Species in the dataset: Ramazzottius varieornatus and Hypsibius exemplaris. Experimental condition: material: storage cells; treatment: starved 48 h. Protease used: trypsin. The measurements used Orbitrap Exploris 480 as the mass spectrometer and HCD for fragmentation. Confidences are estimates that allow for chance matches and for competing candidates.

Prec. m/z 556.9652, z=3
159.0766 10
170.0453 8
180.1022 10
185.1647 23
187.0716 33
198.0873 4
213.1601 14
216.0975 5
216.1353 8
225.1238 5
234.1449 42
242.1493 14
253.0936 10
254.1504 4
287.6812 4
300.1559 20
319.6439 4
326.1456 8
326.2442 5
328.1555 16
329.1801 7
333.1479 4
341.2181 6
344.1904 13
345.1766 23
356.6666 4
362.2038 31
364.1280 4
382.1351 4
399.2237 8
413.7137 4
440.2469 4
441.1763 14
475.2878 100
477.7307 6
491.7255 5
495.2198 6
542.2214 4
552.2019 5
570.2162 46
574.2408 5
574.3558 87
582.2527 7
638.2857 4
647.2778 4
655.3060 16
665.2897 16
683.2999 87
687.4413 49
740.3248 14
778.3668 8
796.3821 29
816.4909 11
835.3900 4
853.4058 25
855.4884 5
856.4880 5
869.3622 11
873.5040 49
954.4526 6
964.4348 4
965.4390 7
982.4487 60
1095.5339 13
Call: TSHDELLGELVLQSK (0.99)
Modified residues: none
Chemical formula: C72H121N19O26
Calculated monoisotopic mass: 1667.8730 Da
Share of listed intensity explained: 89%
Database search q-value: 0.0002
From protein: Uncharacterized protein (RvY_06960, A0A1D1V3P4)
Protein's organism: Ramazzottius varieornatus
Ion assignments:
159.08: int(GE-CO)
185.16: int(LV-CO)
187.07: int(GE)
198.09: int(QS-H2O)
213.16: int(LV)
216.10: int(QS)
216.14: y2-H2O
234.14: y2
242.15: int(LQ)
253.09: int(HD)
287.68: y5++
300.16: int(LGE)
326.15: b3
326.24: int(LVL)
329.18: int(LQS)
333.15: b6-H2O++
341.22: int(VLQ)
344.19: y3-H2O
345.18: y3-NH3
362.20: y3
364.13: int(HDE-H2O)
382.14: int(HDE)
399.22: int(GELV)
441.18: b4
475.29: y4
491.73: b9++
495.22: int(HDEL)
542.22: a5
552.20: b5-H2O
570.22: b5
574.36: y5
655.31: a6
665.29: b6-H2O
683.30: b6
687.44: y6
778.37: b7-H2O
796.38: b7
816.49: y7
835.39: b8-H2O
853.41: b8
855.49: y8-H2O
856.49: y8-H2O isotope
873.50: y8
954.45: a9
964.43: b9-H2O
982.45: b9
1095.53: b10